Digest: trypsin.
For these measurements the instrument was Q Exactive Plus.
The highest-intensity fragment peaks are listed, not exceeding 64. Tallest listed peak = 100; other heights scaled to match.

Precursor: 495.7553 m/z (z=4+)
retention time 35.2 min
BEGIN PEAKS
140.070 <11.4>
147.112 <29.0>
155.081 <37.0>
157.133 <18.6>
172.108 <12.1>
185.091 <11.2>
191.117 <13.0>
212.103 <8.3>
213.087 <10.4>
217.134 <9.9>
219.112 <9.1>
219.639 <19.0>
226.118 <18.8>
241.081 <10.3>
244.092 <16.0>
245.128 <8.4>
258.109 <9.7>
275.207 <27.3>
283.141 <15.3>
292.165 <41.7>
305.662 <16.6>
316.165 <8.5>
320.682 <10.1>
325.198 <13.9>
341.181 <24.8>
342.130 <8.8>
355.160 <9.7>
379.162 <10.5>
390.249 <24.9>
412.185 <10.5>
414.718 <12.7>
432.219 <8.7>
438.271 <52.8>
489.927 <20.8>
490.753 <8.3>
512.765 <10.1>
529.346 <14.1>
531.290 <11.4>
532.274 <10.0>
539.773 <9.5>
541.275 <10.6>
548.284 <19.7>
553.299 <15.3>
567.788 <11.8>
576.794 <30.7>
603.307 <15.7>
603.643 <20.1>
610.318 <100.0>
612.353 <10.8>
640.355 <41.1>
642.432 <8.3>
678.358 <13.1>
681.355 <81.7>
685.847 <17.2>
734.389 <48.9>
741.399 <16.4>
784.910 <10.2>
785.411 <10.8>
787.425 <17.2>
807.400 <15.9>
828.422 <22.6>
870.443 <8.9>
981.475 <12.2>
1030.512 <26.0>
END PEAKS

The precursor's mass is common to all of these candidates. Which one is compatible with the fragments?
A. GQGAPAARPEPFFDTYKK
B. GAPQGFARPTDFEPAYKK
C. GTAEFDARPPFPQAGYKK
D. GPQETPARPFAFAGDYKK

Answer D: GPQETPARPFAFAGDYKK. Match counts for b and y ions: 5 for A, 6 for B, 4 for C and 20 for D.

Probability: 99%
Identified fragments: {"147.112": "y1", "275.207": "y2", "438.271": "y3", "219.639": "y3^2", "553.299": "y4", "610.318": "y5", "305.662": "y5^2", "681.355": "y6", "341.181": "y6^2", "828.422": "y7", "414.718": "y7^2", "734.389": "y13^2", "489.927": "y13^3", "784.910": "y14^2", "155.081": "b2", "283.141": "b3", "412.185": "b4", "541.275": "b10^2", "576.794": "b11^2", "685.847": "b13^2", "532.274": "b10-H2O^2", "567.788": "b11-H2O^2", "191.117": "FA-CO internal", "217.134": "PF-CO internal", "219.112": "FA internal", "226.118": "PQ internal", "244.092": "AGD internal", "245.128": "PF internal", "258.109": "QE internal", "292.165": "YK internal", "316.165": "PFA internal", "325.198": "PAR internal", "355.160": "PQE internal", "640.355": "PARPFA internal", "785.411": "y14^2 isotope"}